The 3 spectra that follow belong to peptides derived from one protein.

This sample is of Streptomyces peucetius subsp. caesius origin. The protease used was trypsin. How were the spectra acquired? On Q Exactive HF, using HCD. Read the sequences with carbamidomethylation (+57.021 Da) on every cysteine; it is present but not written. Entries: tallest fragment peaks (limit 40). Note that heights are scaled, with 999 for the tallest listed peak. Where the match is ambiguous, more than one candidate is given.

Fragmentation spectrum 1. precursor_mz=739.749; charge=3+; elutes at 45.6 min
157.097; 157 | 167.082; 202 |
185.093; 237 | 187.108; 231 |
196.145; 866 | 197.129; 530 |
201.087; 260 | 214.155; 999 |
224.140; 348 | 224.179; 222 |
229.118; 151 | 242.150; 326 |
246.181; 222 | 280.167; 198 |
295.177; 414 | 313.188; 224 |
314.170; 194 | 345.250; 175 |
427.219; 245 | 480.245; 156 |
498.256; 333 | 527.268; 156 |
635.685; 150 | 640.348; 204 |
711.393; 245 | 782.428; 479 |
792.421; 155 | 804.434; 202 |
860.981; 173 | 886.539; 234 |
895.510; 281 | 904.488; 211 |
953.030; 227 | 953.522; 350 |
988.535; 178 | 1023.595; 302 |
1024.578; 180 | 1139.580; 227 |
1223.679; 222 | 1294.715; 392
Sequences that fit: {"QIAPSLEAIAAEHGDKIQVVK": "firm"}
Ion assignments:
214.155	a2
295.177	b3-18
1294.715	y12
224.140	b2-18
498.256	internal-PSLEA
242.150	b2
1023.595	y9
895.510	y17-18(2+)
201.087	internal-EA
427.219	internal-PSLE
185.093	internal-PS
886.539	y8
953.030	y18(2+)
313.188	b3
246.181	y2
1223.679	y11
904.488	y17(2+)
804.434	y15(2+)
167.082	internal-PS-18
314.170	internal-LEA
988.535	y19(2+)
345.250	y3
860.981	y16(2+)
157.097	internal-PS-28
480.245	b5-17
792.421	b8-18
635.685	y18(3+)

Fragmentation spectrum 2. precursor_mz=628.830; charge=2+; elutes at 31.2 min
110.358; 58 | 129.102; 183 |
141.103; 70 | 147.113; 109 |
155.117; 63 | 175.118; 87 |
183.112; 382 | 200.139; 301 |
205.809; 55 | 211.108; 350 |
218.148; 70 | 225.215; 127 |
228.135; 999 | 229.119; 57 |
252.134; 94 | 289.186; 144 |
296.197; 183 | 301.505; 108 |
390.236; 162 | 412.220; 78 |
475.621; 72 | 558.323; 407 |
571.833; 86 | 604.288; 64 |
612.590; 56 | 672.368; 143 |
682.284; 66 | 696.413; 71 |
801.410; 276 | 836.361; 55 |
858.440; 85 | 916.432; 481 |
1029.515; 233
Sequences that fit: {"LNIDENPATAAK": "firm"}
Ion assignments:
228.135	b2
916.432	y9
558.323	y6
211.108	b2-17
200.139	a2
801.410	y8
1029.515	y10
129.102	y1-18
390.236	y4
289.186	y3
672.368	y7
147.113	y1
412.220	internal-PATAA
218.148	y2
229.119	internal-ID

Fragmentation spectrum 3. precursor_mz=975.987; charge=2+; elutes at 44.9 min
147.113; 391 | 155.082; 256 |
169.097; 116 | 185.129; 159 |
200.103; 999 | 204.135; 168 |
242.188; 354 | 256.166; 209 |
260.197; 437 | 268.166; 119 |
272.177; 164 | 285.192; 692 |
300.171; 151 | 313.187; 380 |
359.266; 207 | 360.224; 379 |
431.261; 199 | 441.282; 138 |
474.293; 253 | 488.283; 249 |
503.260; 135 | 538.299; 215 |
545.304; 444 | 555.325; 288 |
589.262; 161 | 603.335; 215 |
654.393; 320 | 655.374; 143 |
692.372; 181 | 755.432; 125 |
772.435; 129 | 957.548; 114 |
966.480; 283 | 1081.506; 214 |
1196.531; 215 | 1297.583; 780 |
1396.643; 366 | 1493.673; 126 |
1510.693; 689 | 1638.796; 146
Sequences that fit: {"AGALKNVTDDSFEEDVLK": "firm"}
Ion assignments:
200.103	b3
1297.583	y11
285.192	a4
1510.693	y13
260.197	y2
147.113	y1
313.187	b4
1396.643	y12
242.188	y2-18
654.393	b7
555.325	b6
966.480	y8
474.293	y4
538.299	b6-17
603.335	y5
1196.531	y10
1081.506	y9
359.266	y3
185.129	internal-AL
1638.796	y14
441.282	b5
1493.673	y13-17

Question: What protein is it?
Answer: Thioredoxin (trxA, A0ABY6I993).

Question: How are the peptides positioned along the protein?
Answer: AGALKNVTDDSFEEDVLK (2-19), QIAPSLEAIAAEHGDKIQVVK (38-58), LNIDENPATAAK (59-70).

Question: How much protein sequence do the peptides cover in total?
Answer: The peptides include 51 of the 110 residues of the protein (46%).